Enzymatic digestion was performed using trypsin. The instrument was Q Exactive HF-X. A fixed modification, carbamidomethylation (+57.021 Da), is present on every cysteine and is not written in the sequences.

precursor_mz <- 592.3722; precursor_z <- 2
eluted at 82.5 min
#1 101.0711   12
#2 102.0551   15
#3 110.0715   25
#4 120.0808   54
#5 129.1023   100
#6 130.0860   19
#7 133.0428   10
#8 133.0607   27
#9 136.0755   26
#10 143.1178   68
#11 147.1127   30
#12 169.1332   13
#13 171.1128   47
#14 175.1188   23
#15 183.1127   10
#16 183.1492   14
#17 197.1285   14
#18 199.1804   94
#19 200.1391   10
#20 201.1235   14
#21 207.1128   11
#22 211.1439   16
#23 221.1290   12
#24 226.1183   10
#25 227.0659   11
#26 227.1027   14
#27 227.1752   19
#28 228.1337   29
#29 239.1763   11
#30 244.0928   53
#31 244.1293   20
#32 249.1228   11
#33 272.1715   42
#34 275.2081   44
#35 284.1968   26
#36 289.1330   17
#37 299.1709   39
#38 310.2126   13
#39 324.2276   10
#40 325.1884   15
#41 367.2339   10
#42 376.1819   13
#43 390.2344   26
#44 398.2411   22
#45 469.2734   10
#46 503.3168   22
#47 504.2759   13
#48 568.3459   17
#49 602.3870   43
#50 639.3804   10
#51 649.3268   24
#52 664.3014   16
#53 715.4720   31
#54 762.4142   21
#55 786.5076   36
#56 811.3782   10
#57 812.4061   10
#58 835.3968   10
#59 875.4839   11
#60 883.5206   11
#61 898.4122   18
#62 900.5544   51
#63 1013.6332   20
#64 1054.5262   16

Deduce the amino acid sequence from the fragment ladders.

The 2+ precursor at m/z 592.3722 corresponds to a neutral mass of 1182.730 Da.

The y ladder begins at 19.018 (water plus a proton) and is read from the C-terminus:
y1 147.1127: +128.0949 = K
y2 275.2081: +128.0954 = K
y3 390.2344: +115.0263 = D
y4 503.3168: +113.0824 = L/I
y5 602.3870: +99.0702 = V
y6 715.4720: +113.0850 = L/I
y7 786.5076: +71.0356 = A
y8 900.5544: +114.0468 = N
y9 1013.6332: +113.0788 = L/I
From the end of the y ladder to the whole peptide (MH+): 170.10 = possibly A + V, or G + L/I

Series: b; read from: N-terminus; start: a proton (1.007):
b2 171.1128: +170.1055 = possibly A + V, or G + L/I
b3 284.1968: +113.0840 = L/I
b4 398.2411: +114.0443 = N
b5 469.2734: +71.0323 = A

These singly charged ions give only part of the sequence: <170.1055>LNALVLDKK. I and L are not distinguished.

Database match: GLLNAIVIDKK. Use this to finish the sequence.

GL accounts for the 170.1055 gap (calc. 170.106).
The peptide's calculated mass is 1182.734 Da.

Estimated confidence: confident
Peak identities:
y1-H2O 129.1023
y1-NH3 130.0860
a2 143.1178
y1 147.1127
b2 171.1128
y2 275.2081
b3 284.1968
LNA internal 299.1709
y3 390.2344
b4 398.2411
b5 469.2734
y4 503.3168
y5 602.3870
y6 715.4720
y7 786.5076
y8-NH3 883.5206
y8 900.5544
y9 1013.6332